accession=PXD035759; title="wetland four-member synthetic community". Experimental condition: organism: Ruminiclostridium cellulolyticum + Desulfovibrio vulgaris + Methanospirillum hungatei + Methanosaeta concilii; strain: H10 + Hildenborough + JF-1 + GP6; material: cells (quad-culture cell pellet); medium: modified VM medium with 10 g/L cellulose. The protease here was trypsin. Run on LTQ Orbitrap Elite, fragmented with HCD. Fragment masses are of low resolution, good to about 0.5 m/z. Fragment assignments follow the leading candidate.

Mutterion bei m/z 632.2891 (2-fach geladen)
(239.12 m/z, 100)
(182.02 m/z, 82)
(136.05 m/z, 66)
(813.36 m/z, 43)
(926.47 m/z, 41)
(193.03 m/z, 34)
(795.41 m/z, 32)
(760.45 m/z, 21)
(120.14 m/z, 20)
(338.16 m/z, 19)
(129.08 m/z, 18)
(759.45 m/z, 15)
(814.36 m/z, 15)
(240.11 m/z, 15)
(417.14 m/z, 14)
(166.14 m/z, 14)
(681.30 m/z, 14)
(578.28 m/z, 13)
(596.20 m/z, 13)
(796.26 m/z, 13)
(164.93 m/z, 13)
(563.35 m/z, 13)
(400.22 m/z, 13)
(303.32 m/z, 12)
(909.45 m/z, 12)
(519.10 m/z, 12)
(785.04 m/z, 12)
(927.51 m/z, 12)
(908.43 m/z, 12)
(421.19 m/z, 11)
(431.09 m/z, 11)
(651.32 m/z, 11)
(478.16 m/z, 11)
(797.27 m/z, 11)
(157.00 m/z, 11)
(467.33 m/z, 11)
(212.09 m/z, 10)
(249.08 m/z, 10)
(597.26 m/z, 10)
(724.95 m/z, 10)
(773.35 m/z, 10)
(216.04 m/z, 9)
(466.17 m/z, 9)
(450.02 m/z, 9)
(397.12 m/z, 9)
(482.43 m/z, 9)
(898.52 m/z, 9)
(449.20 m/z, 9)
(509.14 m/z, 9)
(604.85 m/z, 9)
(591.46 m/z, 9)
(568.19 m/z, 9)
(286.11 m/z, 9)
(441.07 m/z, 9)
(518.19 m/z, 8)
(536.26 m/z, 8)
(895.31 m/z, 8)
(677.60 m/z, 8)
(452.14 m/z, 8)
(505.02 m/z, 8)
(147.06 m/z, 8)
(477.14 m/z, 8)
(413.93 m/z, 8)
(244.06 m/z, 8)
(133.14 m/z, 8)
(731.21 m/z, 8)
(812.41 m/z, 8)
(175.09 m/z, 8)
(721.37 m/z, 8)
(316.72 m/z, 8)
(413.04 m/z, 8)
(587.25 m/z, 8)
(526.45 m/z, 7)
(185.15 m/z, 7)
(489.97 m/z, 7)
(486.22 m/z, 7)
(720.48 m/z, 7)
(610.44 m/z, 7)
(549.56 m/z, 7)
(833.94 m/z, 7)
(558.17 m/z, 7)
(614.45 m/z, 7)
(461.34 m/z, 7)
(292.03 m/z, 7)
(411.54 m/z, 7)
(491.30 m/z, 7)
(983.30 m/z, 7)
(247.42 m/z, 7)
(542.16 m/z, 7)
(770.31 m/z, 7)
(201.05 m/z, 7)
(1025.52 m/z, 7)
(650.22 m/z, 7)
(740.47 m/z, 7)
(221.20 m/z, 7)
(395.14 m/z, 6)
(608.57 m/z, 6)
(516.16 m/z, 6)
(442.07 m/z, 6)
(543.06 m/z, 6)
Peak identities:
182.02,y1 +Y
239.12,y2 +G
338.16,y3 +V
614.45,y5 +YI
212.09,b2 +NP
400.22,b4 +MG
563.35,b5 +Y
650.22,b6 +S
813.36,b7 +Y
926.47,b8 +I
1025.52,b9 +V
221.20,y2-H2O
795.41,b7-H2O
908.43,b8-H2O
909.45,b8-NH3
136.05,imm Y
796.26,b7-H2O isotope
814.36,b7 isotope
927.51,b8 isotope
Best candidate: NPMGYSYIVGY, very strong, 99%
Modified residues: none
Elemental formula: C59H82N12O17S
Precursor error: -0.4 ppm
Bond coverage: 8 of 10
Protein's organism: Ruminiclostridium cellulolyticum
Precursor neutral mass: 1262.564 Da
Specificity: one end was not made by the enzyme
Residues whose order the peaks leave open: N1-P2, M3-G4